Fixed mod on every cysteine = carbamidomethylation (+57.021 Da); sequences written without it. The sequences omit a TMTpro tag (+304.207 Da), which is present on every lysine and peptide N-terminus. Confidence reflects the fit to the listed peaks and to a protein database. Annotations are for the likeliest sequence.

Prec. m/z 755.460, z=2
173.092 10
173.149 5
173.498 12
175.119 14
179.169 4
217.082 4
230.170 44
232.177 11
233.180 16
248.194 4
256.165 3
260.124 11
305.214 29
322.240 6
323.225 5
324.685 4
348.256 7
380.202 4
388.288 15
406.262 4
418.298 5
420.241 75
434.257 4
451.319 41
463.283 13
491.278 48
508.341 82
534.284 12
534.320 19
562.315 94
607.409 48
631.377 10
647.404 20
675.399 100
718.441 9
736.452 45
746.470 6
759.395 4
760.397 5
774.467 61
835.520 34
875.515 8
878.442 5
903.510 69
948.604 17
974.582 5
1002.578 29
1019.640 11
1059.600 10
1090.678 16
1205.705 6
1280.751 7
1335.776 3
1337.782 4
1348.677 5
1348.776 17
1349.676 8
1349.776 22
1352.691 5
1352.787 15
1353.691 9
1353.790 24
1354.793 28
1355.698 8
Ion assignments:
256.165,internal-AAL
305.214,intact tag
420.241,b1
451.319,y1
463.283,a2
491.278,b2
508.341,y2
534.320,a3
562.315,b3
607.409,y3
647.404,a4
675.399,b4
718.441,y4-18
736.452,y4
746.470,a5
774.467,b5
835.520,y5
875.515,a6
903.510,b6
948.604,y6
974.582,a7
1002.578,b7
1019.640,y7
1059.600,b8
1090.678,y8
Peptide: DAALVEVGK
Certainty: near certain
Competing matches: n/a
PTMs: only the fixed ones; Molecular formula: C55[13C]14H118N12[15N]4O20; Theoretical neutral mass: 1508.9059 Da; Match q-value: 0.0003; Source protein: Sidekick cell adhesion molecule 2 (Sdk2, A0A0G2K999); Position in protein: 348-356; Protein's organism: Rattus norvegicus; Observed mass: 1508.905 Da; Order not shown by the fragments: none

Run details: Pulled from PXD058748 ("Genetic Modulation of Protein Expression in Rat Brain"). The sample analysed here came from Rattus norvegicus. The sample: material: whole brain. Digestion protease: trypsin. How were the spectra acquired? On Orbitrap Fusion, using HCD.